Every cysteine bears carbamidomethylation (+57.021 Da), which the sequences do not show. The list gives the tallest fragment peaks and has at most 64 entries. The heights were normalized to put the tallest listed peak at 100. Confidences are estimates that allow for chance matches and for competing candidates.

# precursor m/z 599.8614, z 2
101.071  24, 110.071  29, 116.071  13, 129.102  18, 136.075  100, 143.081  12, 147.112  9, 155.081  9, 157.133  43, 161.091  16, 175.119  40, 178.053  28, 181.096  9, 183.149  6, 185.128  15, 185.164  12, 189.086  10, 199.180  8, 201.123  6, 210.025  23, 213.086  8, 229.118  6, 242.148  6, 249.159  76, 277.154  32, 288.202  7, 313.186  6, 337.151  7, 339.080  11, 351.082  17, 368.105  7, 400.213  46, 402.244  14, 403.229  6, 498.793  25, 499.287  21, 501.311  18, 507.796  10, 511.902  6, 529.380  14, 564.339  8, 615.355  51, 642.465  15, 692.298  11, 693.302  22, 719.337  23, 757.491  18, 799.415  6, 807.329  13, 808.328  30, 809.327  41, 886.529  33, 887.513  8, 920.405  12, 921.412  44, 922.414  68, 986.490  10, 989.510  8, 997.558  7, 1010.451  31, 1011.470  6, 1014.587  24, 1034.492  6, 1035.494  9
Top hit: ALQEDILLRK
Posterior probability: 0.99
Next best: none close
Mods: none
Calculated monoisotopic mass: 1197.7081 Da
Mass error: +0.1 ppm
Share of listed intensity explained: 23%
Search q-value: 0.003
Order not fixed by the main ion series: L7-R9
Peak annotations: immonium Q at 101.071 | y1-H2O at 129.102 | y1 at 147.112 | a2 at 157.133 | b2 at 185.128 | b3 at 313.186 | y8-H2O 2+ at 498.793 | y8-NH3 2+ at 499.287 | y8 2+ at 507.796 | y4 at 529.380 | y9 2+ at 564.339 | y5 at 642.465 | y6 at 757.491 | y7 at 886.529 | y8-NH3 at 997.558 | y8 at 1014.587
Probable co-eluting peptide: YLIDCEVER, charge 2, m/z 598.78; its peaks: y1 at 175.119 | b2 at 277.154 | y3 at 403.229 | y5 at 692.298 | y6 at 807.329 | y7 at 920.405

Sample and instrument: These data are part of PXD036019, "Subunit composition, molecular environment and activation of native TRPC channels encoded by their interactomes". The study's record names Mus musculus and Rattus norvegicus. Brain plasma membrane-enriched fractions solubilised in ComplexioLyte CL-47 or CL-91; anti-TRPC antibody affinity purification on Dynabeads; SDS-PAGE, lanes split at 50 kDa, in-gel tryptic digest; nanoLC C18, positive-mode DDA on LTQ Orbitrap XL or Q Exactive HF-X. The peptides come from proteins digested with trypsin.